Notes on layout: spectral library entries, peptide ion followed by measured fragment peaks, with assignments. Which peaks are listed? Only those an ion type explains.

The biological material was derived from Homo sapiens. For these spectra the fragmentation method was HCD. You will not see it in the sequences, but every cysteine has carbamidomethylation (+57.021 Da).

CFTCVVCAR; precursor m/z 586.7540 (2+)
120.081	39	Imm-F
133.043	42	a1
158.092	8	y1-NH3
175.119	37	y1
232.112	11	internal CV-CO
246.155	9	y2
249.123	6	internal FT
260.106	11	internal CV
262.085	8	internal TC
280.111	100	a2
308.106	17	b2
361.153	9	internal TCV
389.161	15	y3-NH3
391.143	12	b3-H2O
406.186	20	y3
409.153	15	b3
488.229	6	y4-NH3
505.254	42	y4
604.322	30	y5
764.353	45	y6
865.399	69	y7
1012.470	8	y8
Est. probability: 99%

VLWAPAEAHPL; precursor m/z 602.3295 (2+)
110.072	7	Imm-H
141.102	3	internal AP-CO
159.091	71	Imm-W
169.096	3	internal AP
185.165	46	a2
213.160	23	b2
229.154	16	y2
230.129	11	internal WA-CO
258.123	16	internal WA
272.174	5	internal LW-CO
300.169	8	internal LW
348.202	3	y3-H2O
366.212	8	y3
367.694	43	y7²⁺
369.176	8	internal APAE
371.208	3	internal LWA
399.239	26	b3
437.249	6	y4
470.275	18	b4
506.236	68	internal PAEAH
637.330	8	y6
734.382	100	y7
805.420	32	y8
991.498	28	y9
Est. probability: 99%

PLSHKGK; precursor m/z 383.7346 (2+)
110.072	19	Imm-H
129.103	39	y1-H2O
130.087	6	y1-NH3
147.114	5	y1
183.150	100	a2
186.125	13	y2-H2O
197.104	5	internal SH-CO
201.125	5	internal LS
204.136	22	y2
211.145	25	b2
225.100	53	internal SH
266.162	20	internal HK
314.221	22	y3-H2O
320.172	5	internal LSH-H2O
332.231	27	y3
338.185	7	internal LSH
353.194	23	internal SHK
374.730	5	precursor-H2O²⁺
410.218	8	internal SHKG
435.238	6	b4
451.279	5	y4-H2O
466.279	12	internal LSHK
469.291	8	y4
538.316	21	y5-H2O
556.324	71	y5
669.409	28	y6
Est. probability: 99%

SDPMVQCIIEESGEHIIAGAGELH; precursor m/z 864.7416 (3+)
201.105	65	internal PM-CO
229.100	100	internal PM
269.161	37	y2
300.119	51	b3
328.168	37	internal PMV
402.181	21	internal QCI
431.158	37	b4
455.223	18	y4
456.229	33	internal PMVQ
530.228	28	b5
583.279	42	y6
654.321	56	y7
767.404	64	y8
967.967	20	y18²⁺
1017.548	27	y10
1023.488	24	y19-NH3²⁺
1290.642	25	y13
1548.729	17	y15
1549.737	23	y15+i
1661.810	17	y16
Est. probability: 99%

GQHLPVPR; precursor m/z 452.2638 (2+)
110.072	18	Imm-H
169.062	6	b2-NH3
175.120	3	y1
186.089	2	b2
223.157	14	internal HL-CO
251.151	16	internal HL
255.146	12	y2-NH3
272.173	17	y2
305.138	21	b3-H2O
306.119	2	b3-NH3
323.148	35	b3
359.724	19	y6²⁺
408.237	8	a4
436.232	6	b4
468.296	100	y4
581.380	31	y5
718.442	19	y6
Est. probability: 99%